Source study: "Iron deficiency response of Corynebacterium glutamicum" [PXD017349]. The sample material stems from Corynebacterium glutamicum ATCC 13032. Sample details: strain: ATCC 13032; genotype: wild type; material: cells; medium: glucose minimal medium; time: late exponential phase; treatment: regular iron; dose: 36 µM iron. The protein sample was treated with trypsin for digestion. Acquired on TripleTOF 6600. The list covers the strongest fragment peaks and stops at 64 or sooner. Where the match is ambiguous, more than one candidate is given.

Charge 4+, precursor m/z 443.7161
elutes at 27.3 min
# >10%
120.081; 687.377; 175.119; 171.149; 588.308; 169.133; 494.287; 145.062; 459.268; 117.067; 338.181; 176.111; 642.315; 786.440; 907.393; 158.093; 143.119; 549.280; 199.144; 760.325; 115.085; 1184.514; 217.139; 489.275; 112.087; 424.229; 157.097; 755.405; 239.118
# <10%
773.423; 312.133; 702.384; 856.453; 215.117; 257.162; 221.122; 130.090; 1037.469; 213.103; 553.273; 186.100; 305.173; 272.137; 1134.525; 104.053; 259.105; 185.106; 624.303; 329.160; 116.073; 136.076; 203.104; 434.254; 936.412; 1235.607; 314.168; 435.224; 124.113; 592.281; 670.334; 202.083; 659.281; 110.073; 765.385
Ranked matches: {"SGGGLFTTGNDRDYRR": "90%"}
Molecular formula: C73H114N26O26
Precursor mass error: -2.5 ppm
Cleavages seen: 5 of 15
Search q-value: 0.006
Protein's organism: Corynebacterium glutamicum
Neutral mass: 1770.835 Da
Residues the ladder does not order: S1-G2, L5-D13, Y14-R15
Assigned peaks:
imm(R-NH3) 112.087
a2 117.067
imm(F) 120.081
imm(Y) 136.076
b2 145.062
y1-NH3 158.093
y1 175.119
b3 202.083
b4 259.105
y3 494.287
y4-NH3 592.281
y10-H2O 1235.607